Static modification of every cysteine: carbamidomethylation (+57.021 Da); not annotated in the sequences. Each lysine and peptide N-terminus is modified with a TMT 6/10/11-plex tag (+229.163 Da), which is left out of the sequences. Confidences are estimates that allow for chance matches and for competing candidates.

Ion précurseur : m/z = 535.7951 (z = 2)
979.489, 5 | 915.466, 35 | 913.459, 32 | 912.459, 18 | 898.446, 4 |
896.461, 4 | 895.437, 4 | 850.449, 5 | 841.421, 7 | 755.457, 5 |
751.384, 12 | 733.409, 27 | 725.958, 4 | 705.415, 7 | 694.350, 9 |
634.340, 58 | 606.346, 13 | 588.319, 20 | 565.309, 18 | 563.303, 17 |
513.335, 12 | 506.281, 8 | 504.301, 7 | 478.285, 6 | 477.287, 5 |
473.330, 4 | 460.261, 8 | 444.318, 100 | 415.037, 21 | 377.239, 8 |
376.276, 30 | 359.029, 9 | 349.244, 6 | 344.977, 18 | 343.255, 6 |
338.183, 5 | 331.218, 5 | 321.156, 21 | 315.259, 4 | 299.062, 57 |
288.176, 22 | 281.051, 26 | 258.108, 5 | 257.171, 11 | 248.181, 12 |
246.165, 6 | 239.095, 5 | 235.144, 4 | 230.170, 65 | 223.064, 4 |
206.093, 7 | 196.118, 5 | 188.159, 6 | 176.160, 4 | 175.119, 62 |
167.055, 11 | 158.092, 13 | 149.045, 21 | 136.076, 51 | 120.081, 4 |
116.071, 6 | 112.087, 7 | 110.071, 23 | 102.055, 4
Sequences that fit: {"FEGAVYR": 0.99}
Mods: only the fixed ones
Formula: C47[13C]4H76N11[15N]O13
Explained intensity: 40%
Bonds covered: 6 of 6
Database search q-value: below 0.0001
Protein: Trifunctional purine biosynthetic protein adenosine-3 (Gart, A6JLG8)
Protein's organism: Rattus norvegicus
Precursor neutral mass: 1069.576 Da
Interpreted peaks: 102.06 immonium E; 112.09 immonium R-NH3; 120.08 immonium F; 136.08 immonium Y; 158.09 y1-NH3; 175.12 y1; 230.17 whole tag; 258.11 int(EGA); 321.16 y2-NH3; 338.18 y2; 349.24 a1; 377.24 b1; 478.29 a2; 506.28 b2; 563.30 b3; 565.31 y5; 606.35 a4; 634.34 b4; 694.35 y6; 705.42 a5; 733.41 b5

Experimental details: The biological material was derived from Rattus norvegicus. Digestion of the proteins employed trypsin. Note that the instrument was LTQ Orbitrap Elite.